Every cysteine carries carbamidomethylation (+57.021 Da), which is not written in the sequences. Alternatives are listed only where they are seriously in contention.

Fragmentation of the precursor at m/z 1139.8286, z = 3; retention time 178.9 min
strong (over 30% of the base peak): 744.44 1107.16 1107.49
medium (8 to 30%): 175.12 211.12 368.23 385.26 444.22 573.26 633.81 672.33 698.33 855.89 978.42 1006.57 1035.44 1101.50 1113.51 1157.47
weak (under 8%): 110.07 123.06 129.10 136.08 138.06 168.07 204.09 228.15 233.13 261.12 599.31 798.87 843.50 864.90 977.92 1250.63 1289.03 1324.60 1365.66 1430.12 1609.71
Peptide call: ARTDEVPAGGSRS[+79.9663]EAEDEDDEDYVPYVPLR - 80%; ARTDEVPAGGS[+79.9663]RSEAEDEDDEDYVPYVPLR - 20%
Protein match: Probable ATP-dependent RNA helicase DDX41 (DDX41, Q9UJV9)
Fragment ions under the best match:
mz,ion
175.12,y1
385.26,y3
744.44,y6
843.50,y7
1006.57,y8
1250.63,y10
1365.66,y11
228.15,b2
444.22,b4
573.26,b5
672.33,b6
599.31,b12(2+)
368.23,y3-NH3
1324.60,y24-H3PO4(2+)
211.12,b2-NH3
633.81,b13-H3PO4(2+)
698.33,b14-H3PO4(2+)
855.89,b17-H3PO4(2+)
977.92,b19-H3PO4(2+)
1035.44,b20-H3PO4(2+)
1157.47,b22-H3PO4(2+)
1107.16,precursor-H3PO4(3+)
233.13,PY-CO internal
261.12,PY internal
136.08,immonium Y
978.42,b19-H3PO4(2+) M+1
1107.49,precursor-H3PO4(3+) M+1

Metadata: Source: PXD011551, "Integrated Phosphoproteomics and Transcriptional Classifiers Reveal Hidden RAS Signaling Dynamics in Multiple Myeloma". This sample is of Homo sapiens origin. Experimental condition: health: multiple myeloma; strain: MM.1S; extract: phosphopeptide enrichment (Fe3+-IMAC). Cleaved with trypsin. The instrument in this experiment was Q Exactive Plus; ions were fragmented by HCD.